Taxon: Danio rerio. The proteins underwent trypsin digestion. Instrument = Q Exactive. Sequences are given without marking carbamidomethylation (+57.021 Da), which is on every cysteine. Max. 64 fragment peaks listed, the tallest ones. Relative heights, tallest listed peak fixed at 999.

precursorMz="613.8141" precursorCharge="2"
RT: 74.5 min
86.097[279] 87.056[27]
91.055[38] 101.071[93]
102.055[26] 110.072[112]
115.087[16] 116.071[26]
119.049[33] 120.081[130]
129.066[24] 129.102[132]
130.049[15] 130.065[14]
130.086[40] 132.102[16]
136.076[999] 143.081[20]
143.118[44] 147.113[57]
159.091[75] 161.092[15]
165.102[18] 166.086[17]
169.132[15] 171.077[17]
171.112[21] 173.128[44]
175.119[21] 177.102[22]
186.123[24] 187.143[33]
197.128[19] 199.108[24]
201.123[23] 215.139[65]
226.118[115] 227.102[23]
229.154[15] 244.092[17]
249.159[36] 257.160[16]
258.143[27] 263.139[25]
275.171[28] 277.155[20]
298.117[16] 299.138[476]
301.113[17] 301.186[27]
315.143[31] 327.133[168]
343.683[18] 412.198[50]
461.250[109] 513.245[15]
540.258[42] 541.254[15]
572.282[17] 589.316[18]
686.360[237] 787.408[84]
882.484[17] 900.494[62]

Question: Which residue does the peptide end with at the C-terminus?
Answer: It is lysine (K).

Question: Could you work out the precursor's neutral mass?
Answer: 1225.614 Da, where the mass equals 2 times (m/z − 1.00728).

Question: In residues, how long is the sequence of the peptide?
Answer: Length: 9 residues.

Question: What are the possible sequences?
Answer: YYLTPQWQK
ID confidence: firm

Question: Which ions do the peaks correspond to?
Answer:
* 147.11 = y1
* 275.17 = y2
* 461.25 = y3
* 686.36 = y5
* 343.68 = y5++
* 787.41 = y6
* 900.49 = y7
* 327.13 = b2
* 129.10 = y1-H2O
* 130.09 = y1-NH3
* 257.16 = y2-H2O
* 258.14 = y2-NH3
* 572.28 = y4-NH3
* 882.48 = y7-H2O
* 299.14 = a2
* 171.11 = internal TP-CO
* 187.14 = internal LT-CO
* 197.13 = internal LT-H2O
* 199.11 = internal TP
* 215.14 = internal LT
* 226.12 = internal PQ
* 249.16 = internal YL-CO
* 277.16 = internal YL
* 315.14 = internal QW
* 412.20 = internal PQW
* 513.25 = internal TPQW
* 540.26 = internal PQWQ
* 86.10 = immonium L/I
* 101.07 = immonium Q
* 136.08 = immonium Y
* 159.09 = immonium W

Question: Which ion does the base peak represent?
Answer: m/z 136.076 is due to immonium Y, that is, the immonium ion of tyrosine.

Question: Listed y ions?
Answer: y1, y2, y3, y5, y6 and y7.

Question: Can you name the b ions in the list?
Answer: b2.

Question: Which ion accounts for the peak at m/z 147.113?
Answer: The ion y1 gives the peak at m/z 147.113; it corresponds to the last residue (K), charge 1+.